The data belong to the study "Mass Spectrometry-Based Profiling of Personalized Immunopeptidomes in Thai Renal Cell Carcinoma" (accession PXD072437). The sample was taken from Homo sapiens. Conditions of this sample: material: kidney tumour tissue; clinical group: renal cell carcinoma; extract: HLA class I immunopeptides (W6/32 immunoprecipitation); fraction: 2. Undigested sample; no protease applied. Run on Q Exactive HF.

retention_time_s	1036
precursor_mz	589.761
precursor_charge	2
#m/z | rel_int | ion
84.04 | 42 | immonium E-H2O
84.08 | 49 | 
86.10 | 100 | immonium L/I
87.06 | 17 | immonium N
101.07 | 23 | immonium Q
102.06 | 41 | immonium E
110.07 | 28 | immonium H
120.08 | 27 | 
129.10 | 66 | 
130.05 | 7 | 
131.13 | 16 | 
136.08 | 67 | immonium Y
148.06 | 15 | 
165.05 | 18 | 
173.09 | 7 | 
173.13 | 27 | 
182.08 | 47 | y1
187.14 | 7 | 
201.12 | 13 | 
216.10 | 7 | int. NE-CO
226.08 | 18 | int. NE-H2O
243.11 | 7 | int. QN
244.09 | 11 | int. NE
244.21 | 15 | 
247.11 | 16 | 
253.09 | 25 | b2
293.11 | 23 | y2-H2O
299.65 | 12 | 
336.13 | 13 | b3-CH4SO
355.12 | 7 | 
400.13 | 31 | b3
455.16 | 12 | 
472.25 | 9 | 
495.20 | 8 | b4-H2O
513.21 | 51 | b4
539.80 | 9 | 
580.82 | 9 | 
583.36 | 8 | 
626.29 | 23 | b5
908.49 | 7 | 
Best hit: DHM[Oxidation]IIQNEY
P(correct): 80%
Other possibilities: DHM[Oxidation]LIQNEY (confidence 20%)
These differ only by I and L, which have the same mass.